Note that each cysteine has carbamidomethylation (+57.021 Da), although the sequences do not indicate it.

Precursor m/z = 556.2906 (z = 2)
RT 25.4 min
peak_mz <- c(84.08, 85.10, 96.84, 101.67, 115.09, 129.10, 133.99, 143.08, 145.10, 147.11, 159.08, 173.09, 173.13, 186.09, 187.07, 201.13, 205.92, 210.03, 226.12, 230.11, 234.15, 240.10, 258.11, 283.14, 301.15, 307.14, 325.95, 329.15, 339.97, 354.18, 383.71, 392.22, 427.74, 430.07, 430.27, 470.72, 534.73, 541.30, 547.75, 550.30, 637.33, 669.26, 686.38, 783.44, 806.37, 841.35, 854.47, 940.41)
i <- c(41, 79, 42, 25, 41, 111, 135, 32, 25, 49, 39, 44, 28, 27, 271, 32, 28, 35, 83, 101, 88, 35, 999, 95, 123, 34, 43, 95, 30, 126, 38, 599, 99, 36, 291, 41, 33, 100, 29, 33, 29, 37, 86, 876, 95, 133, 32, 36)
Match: ADAAPQQPVSK - confident
Modifications: none
Chemical formula: C47H78N14O17
Calculated monoisotopic mass: 1110.5669 Da
Error: -0.3 ppm
Bond coverage: 7 of 10
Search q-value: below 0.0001
Stretches of unproven order: A1-D2, P8-V9
Fragment matches: 258.11 (b3), 783.44 (y7), 392.22 (y7²⁺), 430.27 (y4), 187.07 (b2), 354.18 (internal-PQQ), 301.15 (a4), 129.10 (y1-H2O), 230.11 (a3), 541.30 (y5-NH3), 427.74 (y8²⁺), 329.15 (b4), 234.15 (y2), 686.38 (y6), 226.12 (internal-PQ), 147.11 (y1), 115.09 (internal-AA-CO), 84.08 (immonium K-NH3), 159.08 (a2), 383.71 (y7-NH3²⁺), 240.10 (b3-H2O), 550.30 (internal-PQQPV), 854.47 (y8), 143.08 (internal-AA), 637.33 (internal-PQQPVS)

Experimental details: Proteins were digested with trypsin. MS used: Q Exactive.